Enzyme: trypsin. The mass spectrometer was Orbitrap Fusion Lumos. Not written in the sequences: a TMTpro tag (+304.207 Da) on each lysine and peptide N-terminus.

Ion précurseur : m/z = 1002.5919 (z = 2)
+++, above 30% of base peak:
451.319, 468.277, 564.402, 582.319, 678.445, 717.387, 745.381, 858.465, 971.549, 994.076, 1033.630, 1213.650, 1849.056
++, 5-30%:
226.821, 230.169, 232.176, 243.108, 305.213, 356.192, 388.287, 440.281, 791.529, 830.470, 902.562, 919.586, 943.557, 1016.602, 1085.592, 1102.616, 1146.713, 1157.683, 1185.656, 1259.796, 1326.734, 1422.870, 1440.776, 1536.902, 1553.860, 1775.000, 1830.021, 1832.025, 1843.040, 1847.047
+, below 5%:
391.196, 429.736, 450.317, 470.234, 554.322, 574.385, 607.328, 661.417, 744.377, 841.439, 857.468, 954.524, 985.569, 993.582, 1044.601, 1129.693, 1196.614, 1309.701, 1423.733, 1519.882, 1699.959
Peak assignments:
* 243.108 = int NQ
* 305.213 = cleaved tag
* 356.192 = int INQ
* 391.196 = int NYL
* 440.281 = a1
* 451.319 = y1
* 468.277 = b1
* 470.234 = int NQLN
* 554.322 = a2
* 564.402 = y2
* 582.319 = b2
* 661.417 = y3-NH3
* 678.445 = y3
* 717.387 = a3
* 745.381 = b3
* 791.529 = y4
* 830.470 = a4
* 841.439 = b4-NH3
* 858.465 = b4
* 902.562 = y5-NH3
* 919.586 = y5
* 943.557 = a5
* 954.524 = b5-NH3
* 971.549 = b5
* 993.582 = precursor-H2O^2
* 994.076 = precursor-NH3^2
* 1016.602 = y6-NH3
* 1033.630 = y6
* 1085.592 = b6
* 1129.693 = y7-NH3
* 1146.713 = y7
* 1185.656 = a7
* 1196.614 = b7-NH3
* 1213.650 = b7
* 1259.796 = y8
* 1309.701 = b8-NH3
* 1326.734 = b8
* 1422.870 = y9
* 1440.776 = b9
* 1519.882 = y10-NH3
* 1536.902 = y10
* 1553.860 = b10
Best candidate: YNYLINQLNIK
Estimated confidence: near certain
Elemental formula: C81[13C]14H152N18[15N]4O24
Monoisotopic mass: 2003.1701 Da
Precursor error: -0.4 ppm
Observed mass: 2003.169 Da
Residues the ladder does not order: none